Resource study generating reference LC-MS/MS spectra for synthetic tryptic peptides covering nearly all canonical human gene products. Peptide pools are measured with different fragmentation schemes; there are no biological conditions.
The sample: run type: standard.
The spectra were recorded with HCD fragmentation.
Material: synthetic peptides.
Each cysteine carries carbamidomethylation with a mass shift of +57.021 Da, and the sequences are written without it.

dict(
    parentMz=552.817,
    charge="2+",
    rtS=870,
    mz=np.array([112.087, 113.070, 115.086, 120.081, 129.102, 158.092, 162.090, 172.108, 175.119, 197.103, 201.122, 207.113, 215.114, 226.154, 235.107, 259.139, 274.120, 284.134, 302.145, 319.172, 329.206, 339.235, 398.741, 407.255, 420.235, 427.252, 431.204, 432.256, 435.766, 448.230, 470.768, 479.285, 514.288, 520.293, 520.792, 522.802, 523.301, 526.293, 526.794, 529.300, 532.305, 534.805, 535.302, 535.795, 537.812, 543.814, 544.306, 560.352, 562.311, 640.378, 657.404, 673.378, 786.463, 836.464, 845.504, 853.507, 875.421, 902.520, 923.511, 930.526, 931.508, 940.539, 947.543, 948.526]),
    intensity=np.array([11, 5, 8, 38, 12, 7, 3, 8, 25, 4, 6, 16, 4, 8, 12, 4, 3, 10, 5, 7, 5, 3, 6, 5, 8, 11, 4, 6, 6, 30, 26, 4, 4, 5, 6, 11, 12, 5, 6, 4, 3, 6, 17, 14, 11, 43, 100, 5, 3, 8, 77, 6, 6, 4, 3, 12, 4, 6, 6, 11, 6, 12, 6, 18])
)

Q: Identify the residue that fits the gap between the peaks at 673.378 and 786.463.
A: That is a gap of 113.085, so it matches leucine or isoleucine (L/I) (residue mass 113.084).

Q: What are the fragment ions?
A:
- immonium R-NH3, 112.087
- immonium F, 120.081
- y1-NH3, 158.092
- y1, 175.119
- internal-LS, 201.122
- a2, 207.113
- y2-NH3, 215.114
- internal-PK, 226.154
- b2, 235.107
- b3-H2O, 274.120
- y3-NH3, 302.145
- y3, 319.172
- y6^2+, 329.206
- y7-NH3^2+, 398.741
- y7^2+, 407.255
- a4, 420.235
- y8-NH3^2+, 427.252
- b4-NH3, 431.204
- y4, 432.256
- y8^2+, 435.766
- b4, 448.230
- y9-NH3^2+, 470.768
- y9^2+, 479.285
- precursor-H2O^2+, 543.814
- precursor-NH3^2+, 544.306
- y5, 560.352
- y6-NH3, 640.378
- y6, 657.404
- b6, 673.378
- b7, 786.463
- y8-NH3, 853.507
- y9-NH3, 940.539

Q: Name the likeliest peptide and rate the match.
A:
1. FSGRPKLSGR (prob. 0.99)

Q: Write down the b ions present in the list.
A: b2, b4, b6 and b7.

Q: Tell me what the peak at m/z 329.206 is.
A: The peak at m/z 329.206 is assigned to y6^2+, which represents the last 6 residues (PKLSGR), charge 2+.

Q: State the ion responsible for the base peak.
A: m/z 544.306 is identified as precursor-NH3^2+, representing the whole peptide after loss of ammonia.